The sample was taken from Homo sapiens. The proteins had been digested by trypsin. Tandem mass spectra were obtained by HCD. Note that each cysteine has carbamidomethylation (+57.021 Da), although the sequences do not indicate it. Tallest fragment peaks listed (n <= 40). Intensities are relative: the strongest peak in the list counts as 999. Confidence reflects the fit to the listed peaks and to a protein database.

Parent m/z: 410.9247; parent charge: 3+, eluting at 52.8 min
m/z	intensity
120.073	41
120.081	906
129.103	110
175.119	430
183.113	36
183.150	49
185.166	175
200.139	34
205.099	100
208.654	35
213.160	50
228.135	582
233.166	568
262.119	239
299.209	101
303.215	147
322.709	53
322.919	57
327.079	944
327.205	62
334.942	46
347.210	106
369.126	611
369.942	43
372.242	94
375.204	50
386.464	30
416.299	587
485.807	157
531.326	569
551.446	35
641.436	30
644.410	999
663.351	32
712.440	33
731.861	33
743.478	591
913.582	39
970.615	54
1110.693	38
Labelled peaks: [(175.119, "y1"), (303.215, "y2"), (416.299, "y3"), (208.654, "y3++"), (531.326, "y4"), (644.410, "y5"), (322.709, "y5++"), (743.478, "y6"), (372.242, "y6++"), (913.582, "y8"), (970.615, "y9"), (485.807, "y9++"), (375.204, "b4"), (200.139, "y3-NH3++"), (233.166, "a2"), (347.210, "a4"), (185.166, "int. LV-CO"), (205.099, "int. FG"), (213.160, "int. LV"), (228.135, "int. GGL"), (262.119, "int. FGG"), (327.205, "int. GGLV"), (120.081, "Imm-F")]
Proposed peptide: LFGGLVLDIKR
Match confidence: 0.99
Modified residues: none
Theoretical neutral mass: 1229.7496 Da
Precursor error: +2.2 ppm
Intensity explained: 75%
Bonds covered: 9 of 10
Neutral mass: 1229.752 Da
Order not shown by the fragments: L1-F2